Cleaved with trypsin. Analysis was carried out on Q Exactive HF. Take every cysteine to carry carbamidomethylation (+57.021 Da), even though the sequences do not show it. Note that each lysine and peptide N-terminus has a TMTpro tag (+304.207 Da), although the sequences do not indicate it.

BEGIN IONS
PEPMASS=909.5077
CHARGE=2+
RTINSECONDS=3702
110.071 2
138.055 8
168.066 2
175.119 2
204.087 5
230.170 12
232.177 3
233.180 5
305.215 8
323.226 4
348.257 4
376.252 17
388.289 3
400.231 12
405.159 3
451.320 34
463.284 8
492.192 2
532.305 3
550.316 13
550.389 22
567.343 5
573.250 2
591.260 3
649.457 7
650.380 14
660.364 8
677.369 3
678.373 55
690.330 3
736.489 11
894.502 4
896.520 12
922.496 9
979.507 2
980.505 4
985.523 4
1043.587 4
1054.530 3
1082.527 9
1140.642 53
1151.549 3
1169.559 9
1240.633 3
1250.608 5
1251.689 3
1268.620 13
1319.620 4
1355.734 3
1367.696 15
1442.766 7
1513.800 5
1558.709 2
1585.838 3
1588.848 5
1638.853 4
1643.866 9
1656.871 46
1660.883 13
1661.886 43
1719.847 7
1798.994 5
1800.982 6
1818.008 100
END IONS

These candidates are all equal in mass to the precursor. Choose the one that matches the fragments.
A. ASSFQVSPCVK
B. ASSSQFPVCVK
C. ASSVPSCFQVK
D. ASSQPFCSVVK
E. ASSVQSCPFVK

D, which is ASSQPFCSVVK.

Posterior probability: 99%
Annotated peaks: precursor at 1818.008, b4 at 678.373, y7 at 1140.642, y1 at 451.320, y2 at 550.389, b1 at 376.252, b10 at 1367.696, a4 at 650.380, b3 at 550.316, b9 at 1268.620, y5 at 896.520, y4 at 736.489, b8 at 1169.559, b7 at 1082.527, b6 at 922.496, b4-18 at 660.364, b2 at 463.284, cleaved tag at 305.215, y3 at 649.457, y10 at 1442.766, b9-18 at 1250.608, y6 at 1043.587, a1 at 348.257, a6 at 894.502, y9 at 1355.734, a7 at 1054.530, b8-18 at 1151.549, int PFC at 405.159, a9 at 1240.633, int PFCSV at 591.260, int PFCSVV at 690.330, b3-18 at 532.305, int PFCS at 492.192